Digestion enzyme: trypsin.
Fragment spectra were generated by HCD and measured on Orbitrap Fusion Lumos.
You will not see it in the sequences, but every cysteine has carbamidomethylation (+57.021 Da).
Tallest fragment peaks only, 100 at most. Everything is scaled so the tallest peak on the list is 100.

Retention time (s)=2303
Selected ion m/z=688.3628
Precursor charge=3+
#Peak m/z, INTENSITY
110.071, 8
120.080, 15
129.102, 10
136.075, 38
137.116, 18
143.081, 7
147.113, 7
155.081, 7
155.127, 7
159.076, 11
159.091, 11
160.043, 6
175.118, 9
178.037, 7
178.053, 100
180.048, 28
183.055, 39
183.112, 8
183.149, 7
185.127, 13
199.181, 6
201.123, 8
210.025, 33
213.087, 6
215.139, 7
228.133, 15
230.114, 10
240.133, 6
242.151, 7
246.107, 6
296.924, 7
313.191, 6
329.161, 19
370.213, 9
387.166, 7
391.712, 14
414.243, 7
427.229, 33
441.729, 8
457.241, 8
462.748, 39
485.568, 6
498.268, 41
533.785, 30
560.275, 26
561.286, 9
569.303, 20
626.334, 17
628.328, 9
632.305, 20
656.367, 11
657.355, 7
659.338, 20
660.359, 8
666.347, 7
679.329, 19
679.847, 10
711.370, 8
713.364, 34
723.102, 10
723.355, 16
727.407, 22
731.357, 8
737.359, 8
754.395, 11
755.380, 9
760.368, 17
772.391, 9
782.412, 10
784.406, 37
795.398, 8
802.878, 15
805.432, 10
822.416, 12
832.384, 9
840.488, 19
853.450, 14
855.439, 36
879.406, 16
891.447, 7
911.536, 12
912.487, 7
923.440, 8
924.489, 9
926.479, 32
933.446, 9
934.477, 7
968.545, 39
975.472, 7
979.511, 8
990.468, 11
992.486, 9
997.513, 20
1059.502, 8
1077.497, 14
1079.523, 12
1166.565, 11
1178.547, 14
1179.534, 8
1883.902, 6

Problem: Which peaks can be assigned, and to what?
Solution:
| m/z | ion |
|---|---|
| 155.127 | y1 +K[Label:13C(6)15N(2)] |
| 370.213 | y4 +GSA |
| 498.268 | y5 +Q |
| 626.334 | y6 +Q |
| 713.364 | y7 +S |
| 784.406 | y8 +A |
| 855.439 | y9 +A |
| 926.479 | y10 +A |
| 997.513 | y11 +A |
| 185.127 | b2 +LA |
| 313.191 | b3 +Q |
| 569.303 | b5 +QQ |
| 711.370 | b7 +AA |
| 782.412 | b8 +A |
| 853.450 | b9 +A |
| 924.489 | b10 +A |
| 137.116 | y1-18 |
| 979.511 | y11-18 |
| 561.286 | y13-18^2 |
| 230.114 | int. AAS |

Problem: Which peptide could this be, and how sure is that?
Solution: LAQQQAAAAAAAAAAASQQGSAK[Label:13C(6)15N(2)] (secure)

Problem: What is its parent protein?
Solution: F-box-like/WD repeat-containing protein TBL1XR1 (TBL1XR1, Q9BZK7), residues 103 to 125.

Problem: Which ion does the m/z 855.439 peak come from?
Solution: m/z 855.439, ion y9, the last 9 residues (AASQQGSAK), charge 1+.

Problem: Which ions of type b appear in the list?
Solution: b2, b3, b5, b7, b8, b9 and b10.